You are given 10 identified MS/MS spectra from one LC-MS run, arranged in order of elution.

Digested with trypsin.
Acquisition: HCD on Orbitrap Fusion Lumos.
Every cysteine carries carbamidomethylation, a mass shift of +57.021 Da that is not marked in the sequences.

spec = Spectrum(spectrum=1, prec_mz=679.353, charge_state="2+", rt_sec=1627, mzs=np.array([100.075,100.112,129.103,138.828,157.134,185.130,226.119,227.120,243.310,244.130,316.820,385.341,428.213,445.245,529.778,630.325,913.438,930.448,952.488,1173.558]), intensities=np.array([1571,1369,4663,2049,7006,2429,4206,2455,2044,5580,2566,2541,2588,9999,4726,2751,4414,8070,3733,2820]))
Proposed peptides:
1. AIDKWNANPNSK	90%
What each peak is: [(129.10, "y1-H2O"), (157.13, "a2"), (185.13, "b2"), (244.13, "int DK"), (428.21, "y4-NH3"), (445.25, "y4"), (529.78, "y9^2+"), (630.33, "y6"), (913.44, "y8-NH3"), (930.45, "y8"), (1173.56, "y10")]

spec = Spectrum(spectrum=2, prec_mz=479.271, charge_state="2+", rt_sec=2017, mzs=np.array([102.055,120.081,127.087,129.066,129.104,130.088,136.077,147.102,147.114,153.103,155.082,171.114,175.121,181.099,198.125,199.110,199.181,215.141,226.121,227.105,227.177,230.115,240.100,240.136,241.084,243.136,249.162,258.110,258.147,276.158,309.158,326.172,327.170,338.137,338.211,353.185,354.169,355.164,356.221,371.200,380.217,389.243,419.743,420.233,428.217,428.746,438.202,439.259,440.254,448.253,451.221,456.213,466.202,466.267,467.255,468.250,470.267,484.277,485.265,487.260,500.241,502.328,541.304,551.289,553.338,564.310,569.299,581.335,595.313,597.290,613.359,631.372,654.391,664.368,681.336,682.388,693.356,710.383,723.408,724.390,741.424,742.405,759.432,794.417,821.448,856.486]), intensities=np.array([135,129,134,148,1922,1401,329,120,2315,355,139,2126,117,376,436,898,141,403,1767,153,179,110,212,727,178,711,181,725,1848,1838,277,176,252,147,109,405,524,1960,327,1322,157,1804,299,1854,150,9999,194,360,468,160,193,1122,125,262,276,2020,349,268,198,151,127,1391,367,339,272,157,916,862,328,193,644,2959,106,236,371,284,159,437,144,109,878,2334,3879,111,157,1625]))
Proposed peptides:
1. TPQEIIEK	99%
What each peak is: [(102.06, "Imm-E"), (129.10, "y1-H2O"), (130.09, "y1-NH3"), (147.11, "y1"), (171.11, "a2"), (181.10, "b2-H2O"), (198.13, "int PQ-CO"), (199.11, "b2"), (199.18, "int II-CO"), (215.14, "int EI-CO"), (226.12, "int PQ"), (227.18, "int II"), (230.12, "int QE-CO"), (240.10, "int QE-H2O"), (243.14, "int EI"), (258.11, "int QE"), (258.15, "y2-H2O"), (276.16, "y2"), (309.16, "b3-H2O"), (327.17, "b3"), (338.21, "int EII-H2O"), (355.16, "int PQE"), (356.22, "int EII"), (380.22, "y6^2+"), (389.24, "y3"), (419.74, "y7-H2O^2+"), (420.23, "y7-NH3^2+"), (428.22, "a4"), (428.75, "y7^2+"), (438.20, "b4-H2O"), (456.21, "b4"), (468.25, "int PQEI"), (470.27, "precursor-H2O^2+"), (485.27, "int EIIE"), (502.33, "y4"), (541.30, "a5"), (551.29, "b5-H2O"), (569.30, "b5"), (581.34, "int PQEII"), (613.36, "y5-H2O"), (631.37, "y5"), (654.39, "a6"), (664.37, "b6-H2O"), (682.39, "b6"), (710.38, "int PQEIIE"), (741.42, "y6-H2O"), (742.41, "y6-NH3"), (759.43, "y6"), (856.49, "y7")]

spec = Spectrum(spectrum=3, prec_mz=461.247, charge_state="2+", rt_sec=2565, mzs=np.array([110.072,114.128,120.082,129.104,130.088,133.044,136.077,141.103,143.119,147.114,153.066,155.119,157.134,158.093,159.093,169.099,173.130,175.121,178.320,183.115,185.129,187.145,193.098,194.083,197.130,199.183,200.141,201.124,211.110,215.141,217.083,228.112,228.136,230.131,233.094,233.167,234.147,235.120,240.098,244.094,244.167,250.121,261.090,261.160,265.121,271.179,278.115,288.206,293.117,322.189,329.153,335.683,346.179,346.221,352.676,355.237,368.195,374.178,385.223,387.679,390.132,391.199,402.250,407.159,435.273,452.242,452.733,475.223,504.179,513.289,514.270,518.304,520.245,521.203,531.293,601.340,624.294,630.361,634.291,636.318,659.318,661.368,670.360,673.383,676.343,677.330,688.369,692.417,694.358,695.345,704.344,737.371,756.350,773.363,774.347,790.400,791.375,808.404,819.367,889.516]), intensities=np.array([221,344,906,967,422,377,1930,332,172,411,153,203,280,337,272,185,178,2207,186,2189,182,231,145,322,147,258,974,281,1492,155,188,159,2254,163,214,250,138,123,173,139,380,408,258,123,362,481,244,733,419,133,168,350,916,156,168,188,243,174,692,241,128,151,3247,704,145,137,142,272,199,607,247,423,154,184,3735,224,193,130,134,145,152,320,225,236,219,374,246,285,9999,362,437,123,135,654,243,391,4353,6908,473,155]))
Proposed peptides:
1. LNYENLR	99%
What each peak is: [(136.08, "Imm-Y"), (158.09, "y1-NH3"), (175.12, "y1"), (200.14, "a2"), (211.11, "b2-NH3"), (228.14, "b2"), (244.09, "int EN"), (250.12, "int NY-CO"), (265.12, "int YE-CO"), (271.18, "y2-NH3"), (278.12, "int NY"), (288.21, "y2"), (293.12, "int YE"), (374.18, "b3-NH3"), (385.22, "y3-NH3"), (391.20, "b3"), (402.25, "y3"), (407.16, "int NYE"), (452.24, "precursor-H2O^2+"), (452.73, "precursor-NH3^2+"), (514.27, "y4-NH3"), (520.25, "b4"), (521.20, "int NYEN"), (531.29, "y4"), (634.29, "b5"), (676.34, "y5-H2O"), (677.33, "y5-NH3"), (694.36, "y5"), (791.38, "y6-NH3"), (808.40, "y6")]

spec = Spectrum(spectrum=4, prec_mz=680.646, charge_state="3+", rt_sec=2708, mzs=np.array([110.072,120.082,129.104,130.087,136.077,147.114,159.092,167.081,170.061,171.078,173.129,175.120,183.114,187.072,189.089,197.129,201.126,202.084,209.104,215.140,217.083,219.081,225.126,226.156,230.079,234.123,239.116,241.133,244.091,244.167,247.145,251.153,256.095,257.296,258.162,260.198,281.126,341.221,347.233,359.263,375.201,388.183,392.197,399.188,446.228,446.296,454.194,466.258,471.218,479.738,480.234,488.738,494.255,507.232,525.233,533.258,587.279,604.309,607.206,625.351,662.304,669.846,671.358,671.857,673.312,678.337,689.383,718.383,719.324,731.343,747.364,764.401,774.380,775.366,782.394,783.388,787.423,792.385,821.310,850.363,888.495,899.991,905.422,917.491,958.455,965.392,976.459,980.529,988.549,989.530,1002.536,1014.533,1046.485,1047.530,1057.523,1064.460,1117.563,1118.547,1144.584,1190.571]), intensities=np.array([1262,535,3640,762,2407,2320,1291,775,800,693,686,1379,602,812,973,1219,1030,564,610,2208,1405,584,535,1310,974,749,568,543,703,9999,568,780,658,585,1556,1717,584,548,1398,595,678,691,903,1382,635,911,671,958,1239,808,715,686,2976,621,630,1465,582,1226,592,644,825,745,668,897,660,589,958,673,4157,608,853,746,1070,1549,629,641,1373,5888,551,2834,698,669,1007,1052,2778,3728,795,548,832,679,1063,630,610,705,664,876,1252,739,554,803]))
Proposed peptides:
1. WVAHPSNPSVDMGESSDPK	99%
What each peak is: [(110.07, "Imm-H"), (129.10, "y1-H2O"), (130.09, "y1-NH3"), (147.11, "y1"), (159.09, "Imm-W"), (187.07, "int GE"), (189.09, "int ES-CO"), (202.08, "int SN"), (209.10, "int AH"), (217.08, "int ES"), (226.16, "y2-H2O"), (244.17, "y2"), (258.16, "a2"), (388.18, "b7-NH3^2+"), (399.19, "int PSVD"), (446.23, "y4"), (466.26, "a4"), (479.74, "b9-H2O^2+"), (488.74, "b9^2+"), (494.26, "b4"), (533.26, "y5"), (587.28, "b11-NH3^2+"), (662.30, "y6"), (678.34, "b6"), (719.32, "y7"), (774.38, "b7-H2O"), (775.37, "b7-NH3"), (792.39, "b7"), (850.36, "y8"), (958.46, "b9-H2O"), (965.39, "y9"), (976.46, "b9"), (1057.52, "b10-H2O"), (1064.46, "y10"), (1190.57, "b11")]

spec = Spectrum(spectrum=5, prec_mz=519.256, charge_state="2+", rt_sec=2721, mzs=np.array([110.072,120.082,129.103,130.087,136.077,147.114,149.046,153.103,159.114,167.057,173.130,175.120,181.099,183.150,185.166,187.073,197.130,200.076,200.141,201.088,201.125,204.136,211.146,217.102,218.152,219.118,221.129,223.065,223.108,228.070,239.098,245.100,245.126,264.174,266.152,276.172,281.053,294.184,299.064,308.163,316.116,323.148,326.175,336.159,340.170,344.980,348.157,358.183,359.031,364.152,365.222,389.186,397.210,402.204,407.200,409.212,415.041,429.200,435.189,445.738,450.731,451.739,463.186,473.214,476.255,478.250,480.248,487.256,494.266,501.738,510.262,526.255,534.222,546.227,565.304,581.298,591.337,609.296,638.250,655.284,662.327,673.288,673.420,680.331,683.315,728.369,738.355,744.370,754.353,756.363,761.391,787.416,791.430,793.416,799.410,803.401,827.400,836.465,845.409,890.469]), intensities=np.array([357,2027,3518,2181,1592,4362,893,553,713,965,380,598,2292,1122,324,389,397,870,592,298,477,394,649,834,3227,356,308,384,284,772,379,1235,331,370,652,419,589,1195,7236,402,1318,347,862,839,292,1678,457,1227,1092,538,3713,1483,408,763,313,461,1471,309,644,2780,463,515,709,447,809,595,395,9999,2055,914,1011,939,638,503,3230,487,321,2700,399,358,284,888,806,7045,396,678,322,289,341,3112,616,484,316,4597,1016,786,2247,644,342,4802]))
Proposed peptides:
1. M[Oxidation]PIDAEFAK	99%
What each peak is: [(120.08, "Imm-F"), (129.10, "y1-H2O"), (130.09, "y1-NH3"), (147.11, "y1"), (181.10, "b2-CH4SO"), (200.14, "y2-H2O"), (201.13, "y2-NH3"), (217.10, "a2"), (218.15, "y2"), (245.10, "b2"), (294.18, "b3-CH4SO"), (316.12, "int DAE"), (326.18, "int PID"), (340.17, "b3-H2O"), (348.16, "int AEF"), (358.18, "b3"), (365.22, "y3"), (397.21, "y7^2+"), (409.21, "b4-CH4SO"), (429.20, "int IDAE"), (445.74, "y8^2+"), (463.19, "int DAEF"), (473.21, "b4"), (476.26, "y4-H2O"), (480.25, "b5-CH4SO"), (487.26, "precursor-CH4SO^2+"), (494.27, "y4"), (526.26, "int PIDAE"), (565.30, "y5"), (609.30, "b6-CH4SO"), (655.28, "b6-H2O"), (662.33, "y6-H2O"), (673.29, "b6"), (680.33, "y6"), (756.36, "b7-CH4SO"), (793.42, "y7"), (827.40, "b8-CH4SO"), (890.47, "y8")]

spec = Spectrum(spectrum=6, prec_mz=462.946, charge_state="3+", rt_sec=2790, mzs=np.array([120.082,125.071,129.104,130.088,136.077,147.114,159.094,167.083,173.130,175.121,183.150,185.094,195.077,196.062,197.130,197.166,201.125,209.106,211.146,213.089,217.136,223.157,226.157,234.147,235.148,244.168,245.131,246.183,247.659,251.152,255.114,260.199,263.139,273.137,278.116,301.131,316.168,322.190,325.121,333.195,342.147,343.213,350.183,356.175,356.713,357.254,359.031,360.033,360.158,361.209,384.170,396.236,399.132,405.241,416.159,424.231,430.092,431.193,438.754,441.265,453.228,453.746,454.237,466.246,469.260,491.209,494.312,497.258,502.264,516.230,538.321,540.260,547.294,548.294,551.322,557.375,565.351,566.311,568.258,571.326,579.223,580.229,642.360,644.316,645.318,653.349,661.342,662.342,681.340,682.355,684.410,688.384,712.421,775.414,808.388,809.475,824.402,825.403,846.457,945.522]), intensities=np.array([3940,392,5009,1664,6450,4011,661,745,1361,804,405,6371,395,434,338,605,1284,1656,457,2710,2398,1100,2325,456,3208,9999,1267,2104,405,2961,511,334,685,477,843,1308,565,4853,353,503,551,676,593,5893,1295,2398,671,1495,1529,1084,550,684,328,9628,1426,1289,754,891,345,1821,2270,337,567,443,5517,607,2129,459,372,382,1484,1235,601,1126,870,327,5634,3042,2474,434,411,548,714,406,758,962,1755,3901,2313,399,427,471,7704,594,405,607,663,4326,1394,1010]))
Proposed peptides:
1. KISIVASHGIFSK	90%
What each peak is: [(120.08, "Imm-F"), (129.10, "y1-H2O"), (130.09, "y1-NH3"), (147.11, "y1"), (234.15, "y2"), (438.75, "b9-NH3^2+"), (551.32, "y5"), (688.38, "y6"), (775.41, "y7"), (846.46, "y8"), (945.52, "y9")]
Probably co-isolated: DPFAHLPK, charge 2, m/z 462.76; its peaks: b2 213.09, y2 244.17, y3 357.25, b3 360.16, b4 431.19, y4 494.31, y5 565.35, b5 568.26, b6 681.34, y6 712.42, y7 809.48

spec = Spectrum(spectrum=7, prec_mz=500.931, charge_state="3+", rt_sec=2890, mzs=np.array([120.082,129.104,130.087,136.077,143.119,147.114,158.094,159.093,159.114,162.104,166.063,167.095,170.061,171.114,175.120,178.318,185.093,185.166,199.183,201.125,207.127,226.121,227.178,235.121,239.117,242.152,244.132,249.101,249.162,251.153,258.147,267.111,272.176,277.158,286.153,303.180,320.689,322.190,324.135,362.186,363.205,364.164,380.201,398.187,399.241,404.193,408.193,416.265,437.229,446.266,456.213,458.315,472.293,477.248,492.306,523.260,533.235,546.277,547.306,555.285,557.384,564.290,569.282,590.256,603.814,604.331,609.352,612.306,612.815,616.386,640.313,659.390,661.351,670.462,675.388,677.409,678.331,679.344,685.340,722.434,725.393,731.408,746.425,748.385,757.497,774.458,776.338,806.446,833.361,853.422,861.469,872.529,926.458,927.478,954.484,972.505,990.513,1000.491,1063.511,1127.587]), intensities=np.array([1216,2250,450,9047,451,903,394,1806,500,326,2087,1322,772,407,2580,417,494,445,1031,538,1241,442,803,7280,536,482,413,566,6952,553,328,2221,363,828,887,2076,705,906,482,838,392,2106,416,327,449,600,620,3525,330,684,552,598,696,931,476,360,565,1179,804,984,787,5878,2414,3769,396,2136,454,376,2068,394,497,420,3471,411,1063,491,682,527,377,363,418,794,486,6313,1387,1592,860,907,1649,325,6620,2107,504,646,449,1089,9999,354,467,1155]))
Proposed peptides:
1. LYPHELSGGMIQR	99%
What each peak is: [(136.08, "Imm-Y"), (158.09, "y1-NH3"), (175.12, "y1"), (201.13, "int LS"), (207.13, "int PH-CO"), (235.12, "int PH"), (239.12, "int HE-CO"), (242.15, "int IQ"), (249.10, "int HE-H2O"), (249.16, "a2"), (258.15, "int LSG"), (267.11, "int HE"), (277.16, "b2"), (286.15, "y2-NH3"), (303.18, "y2"), (364.16, "int PHE"), (398.19, "int YPH"), (399.24, "y3-NH3"), (416.27, "y3"), (477.25, "int PHEL"), (547.31, "y4"), (555.29, "y10-H2O^2+"), (564.29, "y10^2+"), (603.81, "y11-H2O^2+"), (604.33, "y5"), (612.82, "y11^2+"), (640.31, "b5"), (661.35, "y6"), (685.34, "y12-H2O^2+"), (748.39, "y7"), (861.47, "y8"), (954.48, "b9"), (972.51, "y9-H2O"), (990.51, "y9")]

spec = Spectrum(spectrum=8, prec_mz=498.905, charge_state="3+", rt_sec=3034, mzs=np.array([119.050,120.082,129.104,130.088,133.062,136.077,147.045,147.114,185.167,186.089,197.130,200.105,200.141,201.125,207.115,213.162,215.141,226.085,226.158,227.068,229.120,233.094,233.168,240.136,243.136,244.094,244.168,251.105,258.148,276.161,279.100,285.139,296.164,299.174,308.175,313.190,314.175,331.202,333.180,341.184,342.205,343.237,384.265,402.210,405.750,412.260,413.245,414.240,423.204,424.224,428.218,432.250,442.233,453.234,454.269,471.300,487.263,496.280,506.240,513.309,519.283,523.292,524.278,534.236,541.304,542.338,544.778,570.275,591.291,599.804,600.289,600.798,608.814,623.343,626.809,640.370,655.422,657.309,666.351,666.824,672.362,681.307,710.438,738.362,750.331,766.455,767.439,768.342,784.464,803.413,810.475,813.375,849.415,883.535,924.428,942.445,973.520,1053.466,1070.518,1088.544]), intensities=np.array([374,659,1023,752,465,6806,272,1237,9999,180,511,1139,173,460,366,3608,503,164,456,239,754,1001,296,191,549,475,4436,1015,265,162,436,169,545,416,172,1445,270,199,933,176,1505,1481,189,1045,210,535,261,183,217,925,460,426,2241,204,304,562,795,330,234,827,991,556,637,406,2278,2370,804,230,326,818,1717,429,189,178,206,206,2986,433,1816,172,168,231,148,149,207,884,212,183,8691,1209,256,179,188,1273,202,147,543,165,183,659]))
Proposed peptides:
1. YDQDGLHFSVGEK	99%
What each peak is: [(120.08, "Imm-F"), (129.10, "y1-H2O"), (130.09, "y1-NH3"), (136.08, "Imm-Y"), (147.11, "y1"), (251.11, "a2"), (258.15, "y2-H2O"), (276.16, "y2"), (279.10, "b2"), (308.18, "int GLH"), (333.18, "y3"), (402.21, "y7^2+"), (414.24, "y4-H2O"), (423.20, "int DGLH"), (432.25, "y4"), (487.26, "y9^2+"), (519.28, "y5"), (544.78, "y10^2+"), (599.80, "y11-H2O^2+"), (600.29, "y11-NH3^2+"), (608.81, "y11^2+"), (666.35, "y6"), (803.41, "y7"), (973.52, "y9"), (1088.54, "y10")]
Probably co-isolated: LVEIAQVPK, charge 2, m/z 498.81; its peaks: b2 213.16, y2 244.17, b3 342.21, y3 343.24, y4 471.30, y5 542.34, y6 655.42, y7 784.46, y8 883.54

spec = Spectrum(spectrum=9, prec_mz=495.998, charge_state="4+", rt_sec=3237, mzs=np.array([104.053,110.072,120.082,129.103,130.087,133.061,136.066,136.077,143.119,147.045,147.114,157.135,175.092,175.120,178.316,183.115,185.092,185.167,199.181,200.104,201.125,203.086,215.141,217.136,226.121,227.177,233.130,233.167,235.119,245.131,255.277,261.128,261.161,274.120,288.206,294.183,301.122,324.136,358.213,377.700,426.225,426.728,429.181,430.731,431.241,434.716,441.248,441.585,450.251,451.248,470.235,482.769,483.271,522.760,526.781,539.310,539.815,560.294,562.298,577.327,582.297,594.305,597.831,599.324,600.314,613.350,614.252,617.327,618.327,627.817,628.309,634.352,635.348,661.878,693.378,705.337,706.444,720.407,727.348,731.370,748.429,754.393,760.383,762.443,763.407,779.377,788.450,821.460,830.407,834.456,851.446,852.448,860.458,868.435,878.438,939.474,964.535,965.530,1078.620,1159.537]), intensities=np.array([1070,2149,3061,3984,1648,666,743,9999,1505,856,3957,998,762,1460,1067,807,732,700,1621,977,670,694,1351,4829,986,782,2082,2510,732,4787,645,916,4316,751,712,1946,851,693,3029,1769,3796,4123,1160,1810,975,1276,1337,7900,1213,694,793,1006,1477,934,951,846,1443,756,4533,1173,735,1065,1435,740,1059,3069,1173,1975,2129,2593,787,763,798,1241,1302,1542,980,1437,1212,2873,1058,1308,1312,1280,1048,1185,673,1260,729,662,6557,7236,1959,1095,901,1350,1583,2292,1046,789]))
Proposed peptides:
1. AQNDANLMALAHHYHFK	99%
What each peak is: [(104.05, "Imm-M"), (110.07, "Imm-H"), (120.08, "Imm-F"), (129.10, "y1-H2O"), (130.09, "y1-NH3"), (136.08, "Imm-Y"), (147.11, "y1"), (200.10, "b2"), (294.18, "y2"), (429.18, "b4"), (431.24, "y3"), (434.72, "y6^2+"), (470.24, "y7^2+"), (526.78, "y8^2+"), (562.30, "y9^2+"), (594.31, "y4"), (614.25, "b6"), (627.82, "y10^2+"), (727.35, "b7"), (731.37, "y5"), (868.44, "y6"), (939.47, "y7")]

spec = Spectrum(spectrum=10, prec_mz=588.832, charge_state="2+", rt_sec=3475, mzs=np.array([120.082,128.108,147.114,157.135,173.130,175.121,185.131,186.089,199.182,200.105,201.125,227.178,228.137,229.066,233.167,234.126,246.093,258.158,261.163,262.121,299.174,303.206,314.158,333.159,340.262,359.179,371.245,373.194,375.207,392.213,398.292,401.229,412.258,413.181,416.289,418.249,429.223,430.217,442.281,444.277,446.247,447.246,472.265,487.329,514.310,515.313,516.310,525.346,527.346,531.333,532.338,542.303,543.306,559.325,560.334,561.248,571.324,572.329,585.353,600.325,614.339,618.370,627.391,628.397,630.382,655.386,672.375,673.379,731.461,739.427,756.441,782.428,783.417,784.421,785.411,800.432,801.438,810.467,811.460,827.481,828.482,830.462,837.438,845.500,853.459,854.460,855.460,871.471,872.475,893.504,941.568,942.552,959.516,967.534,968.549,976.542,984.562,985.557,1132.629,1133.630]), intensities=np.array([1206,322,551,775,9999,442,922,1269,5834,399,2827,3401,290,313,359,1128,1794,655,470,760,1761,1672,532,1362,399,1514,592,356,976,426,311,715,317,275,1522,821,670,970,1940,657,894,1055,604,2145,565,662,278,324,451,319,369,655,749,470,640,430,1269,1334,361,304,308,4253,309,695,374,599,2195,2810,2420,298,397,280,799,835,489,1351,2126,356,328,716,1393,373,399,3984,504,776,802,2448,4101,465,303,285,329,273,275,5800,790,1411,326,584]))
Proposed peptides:
1. SIMNIMALGVK	99%
What each peak is: [(147.11, "y1"), (173.13, "a2"), (201.13, "b2"), (303.21, "y3"), (314.16, "b3-H2O"), (359.18, "int IMN"), (373.19, "int MALG"), (416.29, "y4"), (430.22, "int NIMA"), (472.27, "int IMNI"), (487.33, "y5"), (618.37, "y6"), (731.46, "y7"), (845.50, "y8"), (959.52, "y9-NH3"), (976.54, "y9")]